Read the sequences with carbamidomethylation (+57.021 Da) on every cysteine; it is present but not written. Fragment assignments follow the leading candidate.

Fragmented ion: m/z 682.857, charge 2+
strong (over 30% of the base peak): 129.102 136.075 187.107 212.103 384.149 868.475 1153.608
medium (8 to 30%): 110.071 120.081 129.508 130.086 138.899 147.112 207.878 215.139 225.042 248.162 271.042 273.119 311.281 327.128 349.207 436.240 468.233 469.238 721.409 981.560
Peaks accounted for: 147.11 is y1, 248.16 is y2, 349.21 is y3, 436.24 is y4, 721.41 is y7, 868.48 is y8, 981.56 is y9, 1153.61 is y11, 212.10 is b2, 327.13 is b3, 384.15 is b4, 129.10 is y1-H2O, 130.09 is y1-NH3, 215.14 is int TI, 120.08 is imm(F)
Putative peptide: PNDGIFATISTTK, probability 99%
Mods: none | Chemical formula: C60H97N15O21 | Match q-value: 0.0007 | Precursor neutral mass: 1363.699 Da

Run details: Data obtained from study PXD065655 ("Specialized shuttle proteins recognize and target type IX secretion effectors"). In terms of species, the sample is from Flavobacterium johnsoniae. Sample conditions: strain: CJ1827 (streptomycin-resistant derivative of ATCC 17061); material: cell lysate; medium: Casitone Yeast Extract (CYE); extract: anti-GFP co-immunoprecipitation after DSSO cross-linking. enzyme=trypsin. Tandem mass spectra were obtained on Q Exactive Plus. Peaks come from MaxQuant's processed lists, in which most multiply charged fragments are given as 1+.